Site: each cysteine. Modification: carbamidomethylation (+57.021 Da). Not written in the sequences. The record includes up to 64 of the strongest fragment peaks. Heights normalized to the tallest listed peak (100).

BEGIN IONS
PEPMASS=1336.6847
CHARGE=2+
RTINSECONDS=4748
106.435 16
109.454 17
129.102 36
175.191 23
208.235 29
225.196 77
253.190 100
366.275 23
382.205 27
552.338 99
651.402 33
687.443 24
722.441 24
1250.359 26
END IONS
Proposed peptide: [Delta:H(2)C(2)]-LLIADVAISASEFMFEETRNYVK (weak)
Measured neutral mass: 2671.355 Da
Peak annotations: 129.102 y1-H2O; 225.196 a2; 253.190 b2; 366.275 b3; 552.338 b5; 651.402 b6; 722.441 b7

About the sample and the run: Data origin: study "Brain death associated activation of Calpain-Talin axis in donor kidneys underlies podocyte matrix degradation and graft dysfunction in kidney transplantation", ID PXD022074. The sample comes from Homo sapiens. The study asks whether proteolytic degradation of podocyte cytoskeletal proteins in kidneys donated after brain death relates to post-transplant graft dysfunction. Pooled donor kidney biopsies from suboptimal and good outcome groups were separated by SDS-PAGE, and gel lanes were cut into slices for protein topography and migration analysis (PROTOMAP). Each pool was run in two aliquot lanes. The sample: run type: fraction series; material: kidney cortex biopsy, pooled; fraction: gel slice 15. Cleavage enzyme: trypsin. Mass spectrometer used: Q Exactive HF.